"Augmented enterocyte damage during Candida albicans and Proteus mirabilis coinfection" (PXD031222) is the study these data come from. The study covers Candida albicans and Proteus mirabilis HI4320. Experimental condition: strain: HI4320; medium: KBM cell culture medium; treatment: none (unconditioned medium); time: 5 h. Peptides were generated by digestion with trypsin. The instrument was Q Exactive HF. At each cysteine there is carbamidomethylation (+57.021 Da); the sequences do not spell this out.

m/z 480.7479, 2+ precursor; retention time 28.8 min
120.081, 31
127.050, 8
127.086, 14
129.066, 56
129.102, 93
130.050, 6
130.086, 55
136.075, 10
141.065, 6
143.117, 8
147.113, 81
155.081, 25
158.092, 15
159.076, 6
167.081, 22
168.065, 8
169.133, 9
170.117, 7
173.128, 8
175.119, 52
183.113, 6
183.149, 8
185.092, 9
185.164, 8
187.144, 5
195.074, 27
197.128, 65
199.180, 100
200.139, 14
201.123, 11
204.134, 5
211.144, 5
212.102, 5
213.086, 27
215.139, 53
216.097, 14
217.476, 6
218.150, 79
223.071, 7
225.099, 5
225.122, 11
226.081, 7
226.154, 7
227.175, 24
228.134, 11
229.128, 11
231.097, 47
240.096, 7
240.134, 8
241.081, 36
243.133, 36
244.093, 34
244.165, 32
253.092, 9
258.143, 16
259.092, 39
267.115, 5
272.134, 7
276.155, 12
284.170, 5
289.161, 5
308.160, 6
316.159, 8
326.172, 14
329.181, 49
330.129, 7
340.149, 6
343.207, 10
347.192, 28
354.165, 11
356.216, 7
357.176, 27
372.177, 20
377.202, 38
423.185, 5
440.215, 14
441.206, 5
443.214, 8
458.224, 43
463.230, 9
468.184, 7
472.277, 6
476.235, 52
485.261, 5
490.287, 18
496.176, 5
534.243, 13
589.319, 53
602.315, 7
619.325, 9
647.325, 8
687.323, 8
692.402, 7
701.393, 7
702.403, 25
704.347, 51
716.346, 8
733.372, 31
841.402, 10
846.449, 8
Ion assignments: y(1) = 147.113 | y(2) = 218.150 | y(3) = 347.192 | y(4) = 476.235 | y(5) = 589.319 | y(6) = 702.403 | b(2) = 259.092 | b(3) = 372.177 | b(4) = 485.261 | y(1)-H2O = 129.102 | y(1)-NH3 = 130.086 | y(2)-H2O = 200.139 | y(2)-NH3 = 201.123 | y(3)-H2O = 329.181 | y(4)-H2O = 458.224 | b(2)-H2O = 241.081 | b(3)-H2O = 354.165 | a(2) = 231.097 | internal EEA = 330.129 | internal ELL = 356.216 | internal LEEA = 443.214
First choice: EELLEEAK (firm, 99%)
Modifications: none
Elemental formula: C41H69N9O17
Explained intensity: 38%
Cleavages seen: 6 of 7
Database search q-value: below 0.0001
From protein: Hydrogenase-2 4fe-4s subunit (hybA, B4F2W8)
Protein positions: 214-221
Residues whose order the peaks leave open: none
Further peaks fit a co-eluting peptide: IINELTEK (2+), giving b(2) = 227.175 | y(2) = 276.155 | y(3) = 377.202 | y(4) = 490.287 | y(5) = 619.325 | y(6) = 733.372